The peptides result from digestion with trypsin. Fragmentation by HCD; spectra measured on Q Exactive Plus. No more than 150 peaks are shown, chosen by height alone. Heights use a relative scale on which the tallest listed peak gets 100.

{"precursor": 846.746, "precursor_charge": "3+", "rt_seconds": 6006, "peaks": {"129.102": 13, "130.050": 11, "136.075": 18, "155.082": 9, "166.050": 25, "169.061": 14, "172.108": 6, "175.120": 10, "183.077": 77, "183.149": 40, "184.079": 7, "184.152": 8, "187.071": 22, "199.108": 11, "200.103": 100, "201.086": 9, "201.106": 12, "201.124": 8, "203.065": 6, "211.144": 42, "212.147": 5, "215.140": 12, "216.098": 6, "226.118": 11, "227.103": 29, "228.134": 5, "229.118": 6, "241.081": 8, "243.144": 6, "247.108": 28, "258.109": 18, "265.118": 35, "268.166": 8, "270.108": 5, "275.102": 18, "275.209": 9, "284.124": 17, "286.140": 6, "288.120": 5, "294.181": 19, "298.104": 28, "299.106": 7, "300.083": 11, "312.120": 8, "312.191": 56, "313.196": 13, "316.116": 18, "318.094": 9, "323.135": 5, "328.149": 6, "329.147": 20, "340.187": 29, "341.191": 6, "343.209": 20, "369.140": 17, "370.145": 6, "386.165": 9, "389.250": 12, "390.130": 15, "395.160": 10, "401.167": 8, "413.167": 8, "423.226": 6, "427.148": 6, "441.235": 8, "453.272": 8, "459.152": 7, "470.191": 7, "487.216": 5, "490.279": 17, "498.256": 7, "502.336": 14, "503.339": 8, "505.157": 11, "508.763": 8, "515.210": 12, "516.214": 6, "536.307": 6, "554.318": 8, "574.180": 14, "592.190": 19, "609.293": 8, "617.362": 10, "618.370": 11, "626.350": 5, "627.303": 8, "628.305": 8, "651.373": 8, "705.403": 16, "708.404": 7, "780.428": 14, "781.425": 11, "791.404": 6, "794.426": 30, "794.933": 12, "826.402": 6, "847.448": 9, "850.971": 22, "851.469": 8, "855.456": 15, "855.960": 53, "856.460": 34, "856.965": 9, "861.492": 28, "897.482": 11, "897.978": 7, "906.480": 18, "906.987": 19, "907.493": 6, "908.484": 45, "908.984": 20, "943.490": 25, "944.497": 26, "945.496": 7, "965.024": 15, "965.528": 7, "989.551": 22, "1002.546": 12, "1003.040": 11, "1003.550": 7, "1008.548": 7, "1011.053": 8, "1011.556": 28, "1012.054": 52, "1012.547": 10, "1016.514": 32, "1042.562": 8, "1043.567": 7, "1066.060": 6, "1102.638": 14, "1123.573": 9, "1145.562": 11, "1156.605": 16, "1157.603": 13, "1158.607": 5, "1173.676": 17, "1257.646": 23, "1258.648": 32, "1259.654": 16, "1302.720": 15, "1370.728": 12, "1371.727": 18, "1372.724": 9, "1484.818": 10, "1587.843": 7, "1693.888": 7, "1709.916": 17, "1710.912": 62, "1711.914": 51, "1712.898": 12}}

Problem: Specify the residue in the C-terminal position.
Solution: R (arginine).

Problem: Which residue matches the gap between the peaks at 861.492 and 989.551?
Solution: A difference of 128.059 is observed; it matches glutamine (Q), residue mass 128.059.

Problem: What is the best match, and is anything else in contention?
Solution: EYDDSIDLGDIEALQGVSKFPAR 0.99

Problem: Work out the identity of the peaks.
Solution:
m/z 908.48: y17++
m/z 265.12: a2
m/z 794.43: y15++
m/z 861.49: y8
m/z 989.55: y9
m/z 850.97: y16++
m/z 343.21: y3
m/z 908.98: y17++ isotope
m/z 592.19: b5-H2O
m/z 136.08: immonium Y
m/z 275.10: b2-H2O
m/z 1173.68: y11
m/z 490.28: y4
m/z 705.40: y6
m/z 1302.72: y12
m/z 965.02: y18++
m/z 390.13: b3-H2O
m/z 1102.64: y10
m/z 794.93: y15++ isotope
m/z 300.08: int(DDS-H2O)
m/z 505.16: b4-H2O
m/z 618.37: y5
m/z 175.12: y1
m/z 1123.57: y21++
m/z 318.09: int(DDS)
m/z 851.47: y16++ isotope
m/z 401.17: int(DLGD)
m/z 1008.55: y19++
m/z 965.53: y18++ isotope
m/z 708.40: y13++
m/z 1587.84: y15
m/z 286.14: int(DLG)
m/z 172.11: y3++
m/z 1066.06: y20++
Probable second peptide in the scan: AQEGEPLTPELLTNVYYDLNKK (3+), giving b2 200.10, y2 275.21, b3 329.15, b4 386.17, y3 389.25, y4 502.34, b5 515.21, y5 617.36, y6 780.43, y7 943.49, y8 1042.56, y9 1156.61, y10 1257.65, y11 1370.73, y14 1709.92